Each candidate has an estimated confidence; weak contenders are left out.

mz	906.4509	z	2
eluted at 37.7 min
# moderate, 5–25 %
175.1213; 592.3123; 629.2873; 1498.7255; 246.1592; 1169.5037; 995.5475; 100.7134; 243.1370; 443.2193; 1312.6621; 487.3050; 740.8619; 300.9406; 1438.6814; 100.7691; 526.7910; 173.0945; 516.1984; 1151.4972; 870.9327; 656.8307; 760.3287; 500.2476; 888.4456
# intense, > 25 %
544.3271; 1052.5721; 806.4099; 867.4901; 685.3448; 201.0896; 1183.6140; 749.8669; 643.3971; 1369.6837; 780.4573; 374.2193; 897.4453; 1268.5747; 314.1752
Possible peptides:
* AEIEGEMGQSHVGLQAR [0.99]
Precursor mass error: +13.3 ppm | Explained intensity: 94% | Bond coverage: 16 of 16 | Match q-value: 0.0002 | Protein match: Protein RecA (recA, A0AAW9JZW8) | Residues: 152-168 | Taxon: Carnobacterium maltaromaticum | Precursor neutral mass: 1810.887 Da | Residues the ladder does not order: none
Identified fragments:
mz,ion
175.1213,y1
246.1592,y2
374.2193,y3
487.3050,y4
544.3271,y5
643.3971,y6
780.4573,y7
867.4901,y8
995.5475,y9
1052.5721,y10
526.7910,y10^2
1183.6140,y11
592.3123,y11^2
1312.6621,y12
656.8307,y12^2
1369.6837,y13
685.3448,y13^2
1498.7255,y14
749.8669,y14^2
806.4099,y15^2
870.9327,y16^2
201.0896,b2
314.1752,b3
443.2193,b4
629.2873,b6
760.3287,b7
1169.5037,b11
1268.5747,b12
1438.6814,b14
740.8619,y14-H2O^2
1151.4972,b11-H2O
173.0945,a2
897.4453,precursor-H2O^2
243.1370,internal EI

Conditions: Experimental condition: material: bacterial cells; medium: meat simulation medium; time: exponential growth phase. Enzymatic digestion was performed using trypsin. Recorded with HCD fragmentation (instrument: Q Exactive HF-X).